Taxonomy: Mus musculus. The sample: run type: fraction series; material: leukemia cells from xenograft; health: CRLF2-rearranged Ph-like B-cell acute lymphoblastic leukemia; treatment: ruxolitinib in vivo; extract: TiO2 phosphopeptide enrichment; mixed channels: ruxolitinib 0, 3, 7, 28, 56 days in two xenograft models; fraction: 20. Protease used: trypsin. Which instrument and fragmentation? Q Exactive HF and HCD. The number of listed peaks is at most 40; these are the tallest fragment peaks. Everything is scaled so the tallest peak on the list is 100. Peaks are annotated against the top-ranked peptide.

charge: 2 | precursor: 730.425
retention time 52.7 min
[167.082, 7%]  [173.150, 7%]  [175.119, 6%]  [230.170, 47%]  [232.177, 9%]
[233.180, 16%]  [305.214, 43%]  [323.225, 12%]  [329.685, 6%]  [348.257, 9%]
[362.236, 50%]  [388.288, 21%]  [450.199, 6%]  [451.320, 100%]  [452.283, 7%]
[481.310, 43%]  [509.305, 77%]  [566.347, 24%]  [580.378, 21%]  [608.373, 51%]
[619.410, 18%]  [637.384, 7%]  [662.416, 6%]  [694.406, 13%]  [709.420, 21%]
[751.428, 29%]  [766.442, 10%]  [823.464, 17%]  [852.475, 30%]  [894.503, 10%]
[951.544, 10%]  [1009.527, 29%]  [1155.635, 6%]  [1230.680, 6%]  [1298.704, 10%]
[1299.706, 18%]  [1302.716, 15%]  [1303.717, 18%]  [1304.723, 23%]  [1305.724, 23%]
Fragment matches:
451.320 y1
566.347 y2
637.384 y3
694.406 y4
751.428 y5
852.475 y6
951.544 y7
362.236 b1
509.305 b2
608.373 b3
709.420 b4
766.442 b5
823.464 b6
894.503 b7
1009.527 b8
481.310 a2
580.378 a3
305.214 cleaved tag
Peptide call: [TMTpro]-GFVTGGADK[TMTpro], probability 99%
PTMs: a TMTpro tag on the N-terminus and a TMTpro tag on K9 | Formula: C53[13C]14H108N12[15N]4O19 | Intensity explained: 66% | Backbone bonds with an ion: 8 of 8 | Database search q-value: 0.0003 | Protein's organism: Mus musculus | Measured neutral mass: 1458.835 Da | Order not fixed by the main ion series: none